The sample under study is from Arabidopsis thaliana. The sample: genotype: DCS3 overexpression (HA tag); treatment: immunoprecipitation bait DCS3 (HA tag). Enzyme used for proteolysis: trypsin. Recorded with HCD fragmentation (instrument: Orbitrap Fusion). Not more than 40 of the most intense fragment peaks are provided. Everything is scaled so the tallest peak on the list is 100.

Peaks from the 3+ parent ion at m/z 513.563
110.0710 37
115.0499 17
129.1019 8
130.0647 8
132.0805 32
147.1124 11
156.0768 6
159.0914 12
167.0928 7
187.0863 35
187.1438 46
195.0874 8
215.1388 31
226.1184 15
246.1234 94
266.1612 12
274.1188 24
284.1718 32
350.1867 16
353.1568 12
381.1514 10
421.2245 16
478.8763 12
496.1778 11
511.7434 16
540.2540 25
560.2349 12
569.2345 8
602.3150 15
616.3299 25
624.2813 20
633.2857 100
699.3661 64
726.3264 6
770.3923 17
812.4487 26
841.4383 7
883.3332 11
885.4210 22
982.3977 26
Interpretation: SWGEGHN(deam)GSGWVHK - 99%
Modifications: deamidation on N7; Calculated monoisotopic mass: 1537.6698 Da; Intensity explained: 51%; Neutral mass: 1537.667 Da; Residues whose order the peaks leave open: G3-E4, G8-V12
Fragment annotation:
H immonium 110.0710
y1-H2O 129.1019
y1 147.1124
W immonium 159.0914
int. GH-CO 167.0928
int. GH 195.0874
a2 246.1234
y2-H2O 266.1612
b2 274.1188
y2 284.1718
int. GEGH 381.1514
y9++ 511.7434
y10++ 540.2540
y12-H2O++ 624.2813
y12++ 633.2857
y13++ 726.3264
y7 770.3923
y8 885.4210